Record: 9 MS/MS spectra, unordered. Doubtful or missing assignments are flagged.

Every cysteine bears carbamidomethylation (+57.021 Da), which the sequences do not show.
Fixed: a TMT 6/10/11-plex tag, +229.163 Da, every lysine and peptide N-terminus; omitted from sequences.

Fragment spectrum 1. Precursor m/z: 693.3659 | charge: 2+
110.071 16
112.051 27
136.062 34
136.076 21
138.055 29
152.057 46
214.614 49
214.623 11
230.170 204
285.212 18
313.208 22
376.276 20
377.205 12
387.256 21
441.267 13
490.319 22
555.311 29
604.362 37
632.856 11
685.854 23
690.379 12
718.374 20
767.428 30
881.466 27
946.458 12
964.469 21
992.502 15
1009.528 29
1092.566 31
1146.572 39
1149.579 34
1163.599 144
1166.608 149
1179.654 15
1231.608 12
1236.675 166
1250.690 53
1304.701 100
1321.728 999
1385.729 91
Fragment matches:
376.276  y(1)
490.319  y(2)
604.362  y(3)
767.428  y(4)
881.466  y(5)
1009.528  y(6)
377.205  b(1)
992.502  y(6)-NH3
441.267  b(2)-CH4SO
555.311  b(3)-CH4SO
718.374  b(4)-CH4SO
946.458  b(6)-CH4SO
1385.729  parent
136.076  Imm-Y
230.170  tag ion
Hits:
  M[Oxidation]QNYNNK: high
Formula: C53[13C]8H98N14[15N]2O18S
Calculated monoisotopic mass: 1384.7175 Da
Explained intensity: 22%
Species: Homo sapiens

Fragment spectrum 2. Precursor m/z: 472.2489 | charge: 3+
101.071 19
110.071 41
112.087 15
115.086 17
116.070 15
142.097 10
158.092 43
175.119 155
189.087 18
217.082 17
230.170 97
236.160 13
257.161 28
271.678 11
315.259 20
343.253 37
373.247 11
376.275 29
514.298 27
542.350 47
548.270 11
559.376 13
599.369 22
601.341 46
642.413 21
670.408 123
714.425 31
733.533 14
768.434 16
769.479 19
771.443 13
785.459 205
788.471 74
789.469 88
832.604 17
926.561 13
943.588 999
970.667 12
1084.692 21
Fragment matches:
175.119  y(1)
514.298  y(4)
548.270  b(3)
158.092  y(1)-NH3
101.071  Imm-Q
112.087  Imm-R-NH3
230.170  tag ion
Hits:
  ASCQPQPLER: high
Formula: C56[13C]4H100N17[15N]O19S
Calculated monoisotopic mass: 1413.7237 Da
Explained intensity: 15%
Species: Homo sapiens

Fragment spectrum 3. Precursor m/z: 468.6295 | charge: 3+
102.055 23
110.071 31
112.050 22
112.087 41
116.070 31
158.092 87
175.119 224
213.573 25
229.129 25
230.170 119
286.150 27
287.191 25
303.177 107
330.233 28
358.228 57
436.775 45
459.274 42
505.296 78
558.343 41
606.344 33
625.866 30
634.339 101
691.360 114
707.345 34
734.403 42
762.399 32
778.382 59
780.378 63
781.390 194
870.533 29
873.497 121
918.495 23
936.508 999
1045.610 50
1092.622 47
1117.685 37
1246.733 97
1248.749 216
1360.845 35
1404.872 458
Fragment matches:
175.119  y(1)
1117.685  y(9)
287.191  b(1)
358.228  b(2)
459.274  b(3)
558.343  b(4)
158.092  y(1)-NH3
330.233  a(2)
112.087  Imm-R-NH3
230.170  tag ion
Hits:
  GATVVTGGKR: high
Formula: C55[13C]8H112N16[15N]2O17
Calculated monoisotopic mass: 1402.8662 Da
Explained intensity: 18%
Species: Homo sapiens

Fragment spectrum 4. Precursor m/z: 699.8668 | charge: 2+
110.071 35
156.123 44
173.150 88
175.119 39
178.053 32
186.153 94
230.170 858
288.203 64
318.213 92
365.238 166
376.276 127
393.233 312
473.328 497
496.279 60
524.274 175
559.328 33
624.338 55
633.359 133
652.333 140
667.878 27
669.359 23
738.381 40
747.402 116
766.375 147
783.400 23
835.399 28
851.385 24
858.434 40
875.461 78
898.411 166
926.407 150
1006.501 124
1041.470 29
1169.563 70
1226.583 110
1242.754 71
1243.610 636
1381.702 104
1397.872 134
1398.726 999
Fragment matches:
376.276  y(1)
473.328  y(2)
633.359  y(3)
747.402  y(4)
875.461  y(5)
1006.501  y(6)
393.233  b(1)
524.274  b(2)
652.333  b(3)
766.375  b(4)
926.407  b(5)
858.434  y(5)-NH3
365.238  a(1)
496.279  a(2)
624.338  a(3)
738.381  a(4)
898.411  a(5)
1398.726  parent
230.170  tag ion
Hits:
  YMQNCPK: very high
Formula: C55[13C]8H101N13[15N]2O16S2
Calculated monoisotopic mass: 1397.7201 Da
Explained intensity: 71%
Species: Homo sapiens

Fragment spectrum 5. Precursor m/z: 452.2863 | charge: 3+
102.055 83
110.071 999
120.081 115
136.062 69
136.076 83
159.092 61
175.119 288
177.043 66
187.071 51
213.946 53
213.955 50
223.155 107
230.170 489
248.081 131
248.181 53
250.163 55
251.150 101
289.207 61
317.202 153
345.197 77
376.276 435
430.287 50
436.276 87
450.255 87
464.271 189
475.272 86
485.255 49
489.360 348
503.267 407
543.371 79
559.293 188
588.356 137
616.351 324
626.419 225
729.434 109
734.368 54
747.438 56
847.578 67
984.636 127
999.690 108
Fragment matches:
376.276  y(1)
489.360  y(2)
626.419  y(3)
345.197  b(1)
503.267  b(3)
616.351  b(4)
729.434  b(5)
485.255  b(3)-H2O
317.202  a(1)
475.272  a(3)
588.356  a(4)
223.155  IH-CO internal
251.150  IH internal
110.071  Imm-H
230.170  tag ion
Hits:
  DGTIIHLK: high
Formula: C56[13C]8H109N13[15N]2O16
Calculated monoisotopic mass: 1353.8386 Da
Explained intensity: 64%
Species: Homo sapiens

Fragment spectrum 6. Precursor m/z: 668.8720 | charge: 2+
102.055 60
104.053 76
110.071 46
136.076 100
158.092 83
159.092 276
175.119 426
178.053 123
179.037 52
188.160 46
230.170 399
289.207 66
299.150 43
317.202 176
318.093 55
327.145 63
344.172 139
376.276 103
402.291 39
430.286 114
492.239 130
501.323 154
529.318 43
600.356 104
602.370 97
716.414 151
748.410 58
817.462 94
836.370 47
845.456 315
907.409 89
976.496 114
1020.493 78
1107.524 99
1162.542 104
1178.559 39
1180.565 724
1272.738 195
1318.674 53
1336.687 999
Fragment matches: -
Hits: no confident match

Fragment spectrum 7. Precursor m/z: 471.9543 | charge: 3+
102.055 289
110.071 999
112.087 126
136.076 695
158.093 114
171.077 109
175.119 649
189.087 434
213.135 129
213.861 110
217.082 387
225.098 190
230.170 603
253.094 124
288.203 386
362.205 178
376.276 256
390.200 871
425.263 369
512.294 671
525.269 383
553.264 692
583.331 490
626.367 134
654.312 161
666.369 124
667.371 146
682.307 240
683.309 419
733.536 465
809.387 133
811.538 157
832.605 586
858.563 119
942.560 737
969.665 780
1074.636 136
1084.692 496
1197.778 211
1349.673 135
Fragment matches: -
Hits: unassigned

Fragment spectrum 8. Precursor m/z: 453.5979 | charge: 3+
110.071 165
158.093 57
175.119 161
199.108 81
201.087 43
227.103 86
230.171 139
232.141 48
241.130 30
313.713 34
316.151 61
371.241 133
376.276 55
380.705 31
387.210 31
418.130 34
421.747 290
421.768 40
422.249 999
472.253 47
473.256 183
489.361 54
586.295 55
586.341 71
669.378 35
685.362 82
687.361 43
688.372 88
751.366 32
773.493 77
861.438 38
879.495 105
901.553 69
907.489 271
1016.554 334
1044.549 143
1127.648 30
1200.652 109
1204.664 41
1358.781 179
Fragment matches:
175.119  y(1)
232.141  y(2)
586.295  y(6)
773.493  b(3)
901.553  b(5)
1127.648  b(7)
158.093  y(1)-NH3
1358.781  parent
230.171  tag ion
Hits:
  KADAGPEGR: moderate

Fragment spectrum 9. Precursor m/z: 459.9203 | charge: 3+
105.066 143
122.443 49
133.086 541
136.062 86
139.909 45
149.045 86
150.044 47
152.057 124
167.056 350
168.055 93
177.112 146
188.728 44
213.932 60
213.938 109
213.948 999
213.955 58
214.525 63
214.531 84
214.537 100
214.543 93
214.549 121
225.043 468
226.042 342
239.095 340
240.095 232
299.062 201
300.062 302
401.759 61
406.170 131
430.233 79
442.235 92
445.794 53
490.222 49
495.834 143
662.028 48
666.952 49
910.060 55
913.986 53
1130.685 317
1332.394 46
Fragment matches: -
Hits: no peptide assigned

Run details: Material from Homo sapiens was analysed. Proteins were subjected to digestion with trypsin. Analysis was carried out on Q Exactive HF-X. These are deconvoluted peaks, so an ion of higher charge, the precursor included, can appear at its 1+ m/z.